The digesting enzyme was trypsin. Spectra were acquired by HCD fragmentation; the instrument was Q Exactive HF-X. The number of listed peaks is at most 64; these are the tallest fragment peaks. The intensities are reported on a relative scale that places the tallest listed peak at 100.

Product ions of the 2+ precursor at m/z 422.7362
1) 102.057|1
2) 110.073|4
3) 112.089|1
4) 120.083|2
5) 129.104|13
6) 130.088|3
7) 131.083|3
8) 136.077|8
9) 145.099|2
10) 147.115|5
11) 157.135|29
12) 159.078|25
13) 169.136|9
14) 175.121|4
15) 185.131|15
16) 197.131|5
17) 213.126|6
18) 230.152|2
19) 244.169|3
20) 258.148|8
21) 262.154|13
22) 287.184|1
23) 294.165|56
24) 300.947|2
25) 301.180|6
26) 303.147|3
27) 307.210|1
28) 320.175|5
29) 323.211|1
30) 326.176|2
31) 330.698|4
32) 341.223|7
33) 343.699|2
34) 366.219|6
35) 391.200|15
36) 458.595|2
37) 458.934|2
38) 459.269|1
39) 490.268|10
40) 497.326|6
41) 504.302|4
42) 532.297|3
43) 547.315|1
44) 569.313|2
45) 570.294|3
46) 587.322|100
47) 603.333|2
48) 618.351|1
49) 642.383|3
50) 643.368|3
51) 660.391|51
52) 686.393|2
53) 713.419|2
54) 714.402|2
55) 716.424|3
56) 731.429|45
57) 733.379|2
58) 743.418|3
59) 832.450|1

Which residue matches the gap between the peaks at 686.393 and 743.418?
The distance between the peaks is 57.025, which fits the residue mass of glycine (G), 57.021.

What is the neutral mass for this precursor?
That works out to 843.458 Da: (m/z − 1.00728) × 2.

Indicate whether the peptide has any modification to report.
Nope.

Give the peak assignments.
175.121 (y1 +R), 262.154 (y2 +S), 391.200 (y3 +E), 490.268 (y4 +V), 587.322 (y5 +P), 294.165 (y5^2), 686.393 (y6 +V), 343.699 (y6^2), 743.418 (y7 +G), 159.078 (b2 +TG), 258.148 (b3 +V), 569.313 (y5-H2O), 570.294 (y5-NH3), 131.083 (a2), 230.152 (a3), 169.136 (internal VP-CO), 197.131 (internal VP), 326.176 (internal PVE), 102.057 (immonium E), 112.089 (immonium R-NH3)

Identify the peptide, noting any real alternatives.
TGVPVESR
Confidence: confident, 99%
Other contenders: none found

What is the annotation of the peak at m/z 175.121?
m/z 175.121, ion y1, the last residue (R), charge 1+.

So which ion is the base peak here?
m/z: 587.322 | Ion: y5 | Description: the last 5 residues (PVESR), charge 1+

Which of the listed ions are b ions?
b2 and b3.

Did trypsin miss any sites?
None.